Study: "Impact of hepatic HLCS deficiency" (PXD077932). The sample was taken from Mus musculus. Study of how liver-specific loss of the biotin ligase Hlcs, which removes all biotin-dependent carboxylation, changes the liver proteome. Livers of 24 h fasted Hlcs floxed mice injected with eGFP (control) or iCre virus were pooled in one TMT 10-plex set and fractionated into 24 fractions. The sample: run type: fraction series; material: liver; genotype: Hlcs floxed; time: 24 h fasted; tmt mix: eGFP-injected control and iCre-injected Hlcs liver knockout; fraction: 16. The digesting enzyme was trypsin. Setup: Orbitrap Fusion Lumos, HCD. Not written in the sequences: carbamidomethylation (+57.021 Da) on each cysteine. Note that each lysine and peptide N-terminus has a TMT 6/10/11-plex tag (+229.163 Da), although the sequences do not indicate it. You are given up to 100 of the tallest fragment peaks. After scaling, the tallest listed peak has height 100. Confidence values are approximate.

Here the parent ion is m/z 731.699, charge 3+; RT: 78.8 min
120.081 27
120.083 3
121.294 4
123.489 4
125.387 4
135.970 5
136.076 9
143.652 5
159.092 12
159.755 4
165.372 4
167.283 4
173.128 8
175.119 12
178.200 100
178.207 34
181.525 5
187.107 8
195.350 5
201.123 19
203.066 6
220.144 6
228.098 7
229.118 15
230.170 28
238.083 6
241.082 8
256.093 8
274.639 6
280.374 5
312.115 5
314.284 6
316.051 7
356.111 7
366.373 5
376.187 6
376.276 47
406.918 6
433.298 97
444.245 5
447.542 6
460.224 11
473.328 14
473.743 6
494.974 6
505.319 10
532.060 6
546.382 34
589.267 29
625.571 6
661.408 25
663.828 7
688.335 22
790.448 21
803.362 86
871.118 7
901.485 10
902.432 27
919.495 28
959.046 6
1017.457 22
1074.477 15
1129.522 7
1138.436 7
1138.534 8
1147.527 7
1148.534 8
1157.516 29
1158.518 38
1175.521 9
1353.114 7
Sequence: DDEVDVDGTVEEDLGK
Conf.: very high
Modifications: only the fixed ones
Monoisotopic mass: 2192.0738 Da
Backbone bonds with an ion: 14 of 15
Protein: Endoplasmin (Hsp90b1, P08113)
Measured neutral mass: 2192.075 Da
Termini: one end was not made by the enzyme
Order not shown by the fragments: D1-D2
Peak identities: 376.276: y1, 433.298: y2, 546.382: y3, 661.408: y4, 790.448: y5, 919.495: y6, 460.224: b2, 589.267: b3, 688.335: b4, 803.362: b5, 902.432: b6, 1017.457: b7, 1074.477: b8, 1175.521: b9, 901.485: y6-H2O, 1157.516: b9-H2O, 1147.527: a9, 173.128: internal TV-CO, 201.123: internal TV, 229.118: internal EV, 230.170: cleaved tag, 1148.534: a9 M+1, 1158.518: b9-H2O M+1